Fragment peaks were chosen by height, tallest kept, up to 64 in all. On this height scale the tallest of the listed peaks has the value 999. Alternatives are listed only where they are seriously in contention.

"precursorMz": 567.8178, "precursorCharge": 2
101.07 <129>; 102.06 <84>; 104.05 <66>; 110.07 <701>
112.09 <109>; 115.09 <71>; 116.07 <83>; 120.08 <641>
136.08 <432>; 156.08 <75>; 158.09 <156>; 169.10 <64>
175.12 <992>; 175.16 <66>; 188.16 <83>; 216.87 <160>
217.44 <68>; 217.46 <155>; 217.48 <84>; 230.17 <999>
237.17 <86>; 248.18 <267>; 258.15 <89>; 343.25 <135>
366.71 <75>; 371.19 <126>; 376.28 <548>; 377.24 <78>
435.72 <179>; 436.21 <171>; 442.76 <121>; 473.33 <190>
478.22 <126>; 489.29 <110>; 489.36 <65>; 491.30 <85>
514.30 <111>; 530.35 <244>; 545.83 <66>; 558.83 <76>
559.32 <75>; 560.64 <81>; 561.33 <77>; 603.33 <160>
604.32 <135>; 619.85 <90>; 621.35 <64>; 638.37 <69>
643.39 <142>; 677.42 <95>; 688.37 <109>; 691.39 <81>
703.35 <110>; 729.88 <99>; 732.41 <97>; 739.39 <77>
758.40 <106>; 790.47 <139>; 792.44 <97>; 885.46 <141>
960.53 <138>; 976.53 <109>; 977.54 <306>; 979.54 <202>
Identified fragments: 110.07 (immonium H), 112.09 (immonium R-17), 120.08 (immonium F), 158.09 (y1-17), 175.12 (y1), 230.17 (intact tag), 366.71 (b4^2), 371.19 (y6-17^2), 377.24 (b1), 514.30 (b2), 559.32 (parent-17^2), 603.33 (y5-18), 604.32 (y5-17), 621.35 (y5), 732.41 (b4), 758.40 (y6), 960.53 (b6)
Interpretation: [TMT6plex]-FHFAIDR
Probability correct: 75%
Precursor neutral mass: 1133.621 Da

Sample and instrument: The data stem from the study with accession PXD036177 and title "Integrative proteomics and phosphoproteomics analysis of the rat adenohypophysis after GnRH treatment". Sample: Rattus norvegicus. Sample details: material: adenohypophysis; multiplexed conditions: negative control and GnRH (gonadorelin) treated. Cleavage enzyme: trypsin. Data were collected with HCD fragmentation on Q Exactive HF.